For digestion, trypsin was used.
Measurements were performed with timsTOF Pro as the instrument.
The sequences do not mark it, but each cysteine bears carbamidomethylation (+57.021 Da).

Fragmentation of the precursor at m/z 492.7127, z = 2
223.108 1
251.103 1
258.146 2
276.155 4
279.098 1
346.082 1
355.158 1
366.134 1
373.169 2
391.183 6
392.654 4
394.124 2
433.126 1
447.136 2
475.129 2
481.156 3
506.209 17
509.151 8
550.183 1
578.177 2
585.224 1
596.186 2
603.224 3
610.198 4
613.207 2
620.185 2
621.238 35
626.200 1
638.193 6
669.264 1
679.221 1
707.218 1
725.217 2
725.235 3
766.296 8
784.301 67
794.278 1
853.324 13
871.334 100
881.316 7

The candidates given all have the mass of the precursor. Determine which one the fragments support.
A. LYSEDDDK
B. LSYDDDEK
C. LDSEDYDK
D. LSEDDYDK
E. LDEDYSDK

B - LSYDDDEK.

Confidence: firm, 99%
Peak identities:
y2	276.16
y3	391.18
y4	506.21
y5	621.24
y6	784.30
y6++	392.65
y7	871.33
y2-H2O	258.15
y3-H2O	373.17
y5-H2O	603.22
y6-H2O	766.30
y7-H2O	853.32
internal-SY-CO	223.11
internal-SY	251.10
internal-YD	279.10
internal-YDD	394.12
internal-DDDE	475.13
internal-SYDD	481.16
internal-YDDD	509.15